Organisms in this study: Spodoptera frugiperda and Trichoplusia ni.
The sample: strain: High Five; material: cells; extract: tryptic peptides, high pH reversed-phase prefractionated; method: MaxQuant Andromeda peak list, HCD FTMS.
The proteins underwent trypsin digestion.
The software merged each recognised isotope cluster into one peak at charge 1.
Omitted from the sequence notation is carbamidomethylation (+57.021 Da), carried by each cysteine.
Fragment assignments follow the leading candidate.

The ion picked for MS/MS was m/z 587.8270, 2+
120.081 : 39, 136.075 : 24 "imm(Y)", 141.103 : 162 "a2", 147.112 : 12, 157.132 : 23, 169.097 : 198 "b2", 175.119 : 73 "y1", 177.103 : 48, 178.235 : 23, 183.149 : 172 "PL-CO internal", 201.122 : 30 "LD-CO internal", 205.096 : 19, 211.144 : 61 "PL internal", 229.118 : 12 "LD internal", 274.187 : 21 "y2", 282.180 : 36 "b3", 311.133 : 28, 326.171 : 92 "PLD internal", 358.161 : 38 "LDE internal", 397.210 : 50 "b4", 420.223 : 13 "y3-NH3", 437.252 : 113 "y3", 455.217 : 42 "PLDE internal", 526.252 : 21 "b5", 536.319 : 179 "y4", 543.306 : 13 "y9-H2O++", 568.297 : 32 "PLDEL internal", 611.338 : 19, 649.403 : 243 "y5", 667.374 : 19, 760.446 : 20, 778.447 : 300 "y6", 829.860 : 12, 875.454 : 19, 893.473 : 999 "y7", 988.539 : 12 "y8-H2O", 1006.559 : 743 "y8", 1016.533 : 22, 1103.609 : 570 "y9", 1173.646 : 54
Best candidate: APLDELVYVR (prob. 99%)
Modified residues: none
Formula: C54H87N13O16
Precursor mass error: +0.1 ppm
Matched intensity: 92%
Backbone bonds with an ion: 9 of 9
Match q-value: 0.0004
Species: Trichoplusia ni
Measured neutral mass: 1173.639 Da
Specificity: one end was not made by the enzyme